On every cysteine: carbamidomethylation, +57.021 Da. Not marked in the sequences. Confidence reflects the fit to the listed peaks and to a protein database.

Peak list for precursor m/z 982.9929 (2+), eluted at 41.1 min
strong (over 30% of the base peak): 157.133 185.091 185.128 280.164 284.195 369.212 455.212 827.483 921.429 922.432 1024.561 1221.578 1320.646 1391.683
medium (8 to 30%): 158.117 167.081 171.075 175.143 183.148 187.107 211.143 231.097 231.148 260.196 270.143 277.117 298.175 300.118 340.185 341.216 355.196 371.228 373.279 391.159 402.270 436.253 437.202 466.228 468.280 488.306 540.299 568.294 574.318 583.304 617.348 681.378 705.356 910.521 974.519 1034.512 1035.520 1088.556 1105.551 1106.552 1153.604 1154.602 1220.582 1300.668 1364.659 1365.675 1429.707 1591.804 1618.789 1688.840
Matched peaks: 157.133 = a2; 185.128 = b2; 260.196 = y2; 284.195 = b3; 340.185 = internal PIE; 371.228 = b4; 373.279 = y3; 391.159 = internal FEN; 455.212 = internal PIED; 488.306 = y4; 568.294 = internal PIEDI; 583.304 = b6-H2O; 617.348 = y5; 681.378 = internal PIEDIL; 827.483 = y7; 910.521 = y8-CH4SO; 974.519 = y8; 1024.561 = y9-CH4SO; 1088.556 = y9; 1153.604 = y10-CH4SO; 1154.602 = y10-CH4SO 13C; 1300.668 = y11-CH4SO; 1364.659 = y11; 1429.707 = y12-CH4SO
Assignment: AIVSTEFENM[Oxidation]PIEDILK, firm
Modified residues: oxidation on M10
Elemental formula: C87H141N19O30S
Monoisotopic mass: 1963.9812 Da
Matched intensity: 48%
Bonds covered: 11 of 16
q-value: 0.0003
From protein: Superoxide dismutase (Fjoh_2595, A5FGP6)
Position in protein: 95-111
Protein's organism: Flavobacterium johnsoniae

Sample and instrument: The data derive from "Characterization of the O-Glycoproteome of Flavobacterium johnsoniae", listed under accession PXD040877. Species: Flavobacterium johnsoniae UW101. Conditions of this sample: strain: UW101; material: soluble fraction; extract: SDS-PAGE gel bands, trypsin digest. Peptides were produced with trypsin as the protease. The experiment used Orbitrap Fusion Lumos as its mass spectrometer.